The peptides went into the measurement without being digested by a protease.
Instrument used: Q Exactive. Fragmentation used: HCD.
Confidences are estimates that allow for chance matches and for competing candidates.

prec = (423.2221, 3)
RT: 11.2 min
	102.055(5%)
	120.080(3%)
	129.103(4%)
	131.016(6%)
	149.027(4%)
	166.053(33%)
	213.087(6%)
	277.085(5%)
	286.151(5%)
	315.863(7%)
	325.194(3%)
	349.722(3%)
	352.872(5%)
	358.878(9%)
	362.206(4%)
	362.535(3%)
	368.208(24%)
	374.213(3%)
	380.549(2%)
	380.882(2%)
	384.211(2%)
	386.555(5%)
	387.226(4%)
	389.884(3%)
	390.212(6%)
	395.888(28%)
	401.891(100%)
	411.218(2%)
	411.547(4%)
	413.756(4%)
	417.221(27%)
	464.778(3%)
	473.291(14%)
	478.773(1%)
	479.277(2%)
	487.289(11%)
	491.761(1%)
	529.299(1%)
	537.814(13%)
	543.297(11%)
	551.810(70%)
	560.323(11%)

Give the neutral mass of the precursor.
Result 1266.644 Da; calc: (m/z − 1.00728) × 3.

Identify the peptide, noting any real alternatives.
REKKRQFEM[Oxidation], high, 90%

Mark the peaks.
166.053 = y1 | 491.761 = y7^2+ | 286.151 = b2 | 349.722 = b5^2+ | 413.756 = b6^2+ | 487.289 = b7^2+ | 551.810 = b8^2+ | 277.085 = y2-18 | 478.773 = b7-17^2+ | 543.297 = b8-17^2+ | 401.891 = prec-64^3+ | 417.221 = prec-18^3+ | 102.055 = imm. E | 120.080 = imm. F